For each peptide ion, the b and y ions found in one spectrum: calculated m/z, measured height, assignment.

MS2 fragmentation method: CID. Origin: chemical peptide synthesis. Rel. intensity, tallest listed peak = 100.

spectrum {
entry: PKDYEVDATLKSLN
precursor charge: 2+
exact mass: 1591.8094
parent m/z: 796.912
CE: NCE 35
peak_mz;Int.;label
341.182;3;b3
461.272;6;y4
504.245;3;b4
574.356;5;y5
630.827;6;b11(2+)
633.288;9;b5
674.343;11;b12(2+)
675.404;7;y6
730.885;100;b13(2+)
732.356;23;b6
746.441;16;y7
748.386;7;y13(2+)
847.383;19;b7
861.468;15;y8
918.420;10;b8
960.536;12;y9
1019.468;8;b9
1089.579;6;y10
1132.552;18;b10
1252.642;6;y11
1260.647;9;b11
1367.669;11;y12
1460.763;1;b13
}

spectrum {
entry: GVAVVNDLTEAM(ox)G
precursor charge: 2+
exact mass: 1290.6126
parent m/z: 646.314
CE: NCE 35
peak_mz;Int.;label
223.075;13;y2
228.134;13;b3
294.112;18;y3
327.203;29;b4
423.154;15;y4
426.271;35;b5
524.202;45;y5
540.314;15;b6
637.286;100;y6
655.341;5;b7
752.313;22;y7
768.425;35;b8
866.356;56;y8
869.473;25;b9
965.424;55;y9
998.515;31;b10
1064.493;7;y10
1069.552;35;b11
}

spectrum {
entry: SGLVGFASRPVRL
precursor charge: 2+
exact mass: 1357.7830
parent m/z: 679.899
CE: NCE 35
peak_mz;Int.;label
258.145;15;b3
484.324;31;y4
551.330;8;y10(2+)
614.352;100;b12(2+)
636.383;15;y12(2+)
875.473;31;b9
1071.595;15;b11
}

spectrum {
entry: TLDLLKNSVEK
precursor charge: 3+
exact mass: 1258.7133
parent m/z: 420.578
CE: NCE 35
peak_mz;Int.;label
188.116;1;y3(2+)
215.139;7;b2
330.166;2;b3
352.701;2;y6(2+)
409.243;5;y7(2+)
465.785;7;y8(2+)
523.298;100;y9(2+)
576.299;2;y5
579.840;16;y10(2+)
}

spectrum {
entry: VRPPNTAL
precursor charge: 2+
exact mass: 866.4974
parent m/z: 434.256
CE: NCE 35
peak_mz;Int.;label
132.102;4;y1
203.139;5;y2
256.177;43;b2
304.187;2;y3
333.190;7;b6(2+)
368.709;100;b7(2+)
564.325;5;b5
612.335;63;y6
665.373;12;b6
736.410;26;b7
}

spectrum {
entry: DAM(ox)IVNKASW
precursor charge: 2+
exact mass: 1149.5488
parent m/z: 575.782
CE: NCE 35
peak_mz;Int.;label
205.097;35;y1
292.129;43;y2
334.107;21;b3
363.166;2;y3
430.221;3;b8(2+)
447.191;18;b4
473.737;13;b9(2+)
482.750;30;y8(2+)
491.261;6;y4
518.268;4;y9(2+)
546.259;24;b5
605.304;27;y5
660.302;3;b6
704.373;40;y6
788.397;6;b7
817.457;20;y7
859.434;64;b8
946.466;100;b9
964.492;2;y8
}

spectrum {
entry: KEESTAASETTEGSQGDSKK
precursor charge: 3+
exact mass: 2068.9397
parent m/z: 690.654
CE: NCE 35
peak_mz;Int.;label
258.145;1;b2
288.137;9;b5(2+)
359.174;2;b7(2+)
362.240;11;y3
375.193;7;y7(2+)
387.187;2;b3
403.704;3;y8(2+)
467.212;4;b9(2+)
468.225;2;y9(2+)
474.219;4;b4
518.749;6;y10(2+)
534.288;18;y5
568.259;2;b11(2+)
569.273;17;y11(2+)
575.267;8;b5
633.794;14;y12(2+)
646.304;10;b6
661.291;15;b13(2+)
662.347;3;y6
677.310;14;y13(2+)
704.807;4;b14(2+)
712.829;9;y14(2+)
717.341;13;b7
748.347;14;y15(2+)
749.379;10;y7
797.347;6;b16(2+)
806.400;34;y8
842.387;27;y17(2+)
898.377;3;b18(2+)
906.908;42;y18(2+)
933.416;9;b9
935.443;13;y9
962.424;22;b19(2+)
971.430;100;y19(2+)
1034.464;4;b10
1036.491;5;y10
1137.538;7;y11
1264.554;4;b12
1266.581;3;y12
1424.650;2;y14
}

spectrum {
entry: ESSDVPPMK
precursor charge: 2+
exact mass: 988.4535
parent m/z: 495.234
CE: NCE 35
peak_mz;Int.;label
304.114;2;b3
375.206;3;y3
387.197;2;y7(2+)
430.713;1;y8(2+)
472.259;100;y4
518.209;4;b5
571.327;5;y5
686.354;2;y6
773.386;2;y7
843.355;2;b8
}